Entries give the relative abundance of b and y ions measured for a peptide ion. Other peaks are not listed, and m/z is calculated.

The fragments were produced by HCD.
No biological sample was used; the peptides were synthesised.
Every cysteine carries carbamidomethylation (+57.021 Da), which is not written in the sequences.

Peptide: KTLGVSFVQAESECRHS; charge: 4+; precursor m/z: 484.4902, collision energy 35
<1103.453, 128> "y(9)+"
<975.395, 538> "y(8)+"
<904.358, 461> "y(7)+"
<832.493, 77> "b(8)+"
<775.315, 794> "y(6)+"
<733.424, 973> "b(7)+"
<718.815, 102> "y(12)++"
<688.283, 333> "y(5)+"
<675.299, 102> "y(11)++"
<601.765, 589> "y(10)++"
<586.356, 769> "b(6)+"
<559.241, 461> "y(4)+"
<552.230, 820> "y(9)++"
<499.324, 589> "b(5)+"
<488.201, 999> "y(8)++"
<452.683, 282> "y(7)++"
<400.255, 359> "b(4)+"
<399.210, 77> "y(3)+"
<388.161, 436> "y(6)++"
<344.645, 102> "y(5)++"
<343.234, 128> "b(3)+"
<293.682, 51> "b(6)++"
<280.124, 51> "y(4)++"
<243.109, 282> "y(2)+"
<230.150, 102> "b(2)+"
<106.050, 564> "y(1)+"

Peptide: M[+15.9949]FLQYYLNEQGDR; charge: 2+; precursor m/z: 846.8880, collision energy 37
<1545.733, 26> "y(12)+"
<1398.665, 246> "y(11)+"
<1285.581, 441> "y(10)+"
<1157.522, 739> "y(9)+"
<994.459, 675> "y(8)+"
<831.396, 441> "y(7)+"
<718.311, 363> "y(6)+"
<699.317, 26> "b(5)+"
<604.269, 156> "y(5)+"
<536.254, 65> "b(4)+"
<475.226, 350> "y(4)+"
<408.195, 999> "b(3)+"
<347.167, 169> "y(3)+"
<295.111, 973> "b(2)+"
<290.146, 39> "y(2)+"
<175.119, 597> "y(1)+"

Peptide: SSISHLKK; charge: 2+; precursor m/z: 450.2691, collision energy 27
<812.499, 80> "y(7)+"
<753.425, 250> "b(7)+"
<725.467, 519> "y(6)+"
<625.330, 360> "b(6)+"
<612.383, 999> "y(5)+"
<525.351, 230> "y(4)+"
<512.246, 150> "b(5)+"
<406.753, 390> "y(7)++"
<388.292, 130> "y(3)+"
<377.216, 10> "b(7)++"
<375.187, 40> "b(4)+"
<363.237, 360> "y(6)++"
<306.695, 60> "y(5)++"
<288.155, 40> "b(3)+"
<275.208, 160> "y(2)+"
<175.071, 270> "b(2)+"
<147.113, 420> "y(1)+"

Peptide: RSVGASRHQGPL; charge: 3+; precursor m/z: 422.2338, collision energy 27
<714.401, 30> "b(7)+"
<518.773, 999> "b(10)++"
<490.263, 300> "b(9)++"
<471.267, 10> "b(5)+"
<426.233, 340> "b(8)++"
<414.235, 30> "y(4)+"
<400.230, 20> "b(4)+"
<357.704, 100> "b(7)++"
<286.176, 80> "y(3)+"
<229.155, 340> "y(2)+"

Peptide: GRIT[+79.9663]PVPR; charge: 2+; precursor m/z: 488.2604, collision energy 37
<508.228, 60> "b(4)+"
<468.293, 999> "y(4)+"
<371.240, 40> "y(3)+"
<327.214, 80> "b(3)+"
<272.172, 500> "y(2)+"
<234.650, 10> "y(4)++"
<214.130, 270> "b(2)+"
<175.119, 240> "y(1)+"

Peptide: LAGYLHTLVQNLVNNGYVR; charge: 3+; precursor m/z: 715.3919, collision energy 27
<1489.812, 10> "y(13)+"
<1422.810, 10> "b(13)+"
<1323.742, 70> "b(12)+"
<1275.680, 10> "y(11)+"
<1210.658, 190> "b(11)+"
<1176.612, 40> "y(10)+"
<1096.615, 120> "b(10)+"
<1048.553, 170> "y(9)+"
<1016.042, 70> "y(18)++"
<980.524, 140> "y(17)++"
<968.556, 230> "b(9)+"
<952.013, 20> "y(16)++"
<934.510, 120> "y(8)+"
<870.481, 60> "y(15)++"
<869.488, 110> "b(8)+"
<854.462, 20> "b(16)++"
<825.952, 10> "b(15)++"
<821.426, 839> "y(7)+"
<813.939, 20> "y(14)++"
<768.930, 20> "b(14)++"
<756.404, 70> "b(7)+"
<745.410, 50> "y(13)++"
<722.358, 999> "y(6)+"
<662.375, 250> "b(12)++"
<655.356, 40> "b(6)+"
<608.315, 180> "y(5)+"
<605.833, 500> "b(11)++"
<588.810, 40> "y(10)++"
<548.811, 170> "b(10)++"
<524.780, 10> "y(9)++"
<494.272, 130> "y(4)+"
<484.782, 20> "b(9)++"
<467.759, 20> "y(8)++"
<437.251, 20> "y(3)+"
<435.248, 20> "b(8)++"
<411.217, 40> "y(7)++"
<405.213, 20> "b(4)+"
<361.683, 20> "y(6)++"
<274.187, 30> "y(2)+"
<242.150, 40> "b(3)+"
<185.128, 130> "b(2)+"
<175.119, 80> "y(1)+"

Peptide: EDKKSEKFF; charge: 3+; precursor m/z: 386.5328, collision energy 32
<845.436, 50> "b(7)+"
<785.419, 60> "y(6)+"
<717.341, 30> "b(6)+"
<657.324, 70> "y(5)+"
<588.299, 20> "b(5)+"
<570.292, 120> "y(4)+"
<514.774, 40> "y(8)++"
<501.267, 30> "b(4)+"
<496.756, 599> "b(8)++"
<457.261, 90> "y(7)++"
<441.250, 170> "y(3)+"
<423.222, 180> "b(7)++"
<393.213, 40> "y(6)++"
<373.172, 30> "b(3)+"
<313.155, 160> "y(2)+"
<294.653, 10> "b(5)++"
<285.650, 70> "y(4)++"
<251.137, 10> "b(4)++"
<245.077, 20> "b(2)+"
<166.086, 999> "y(1)+"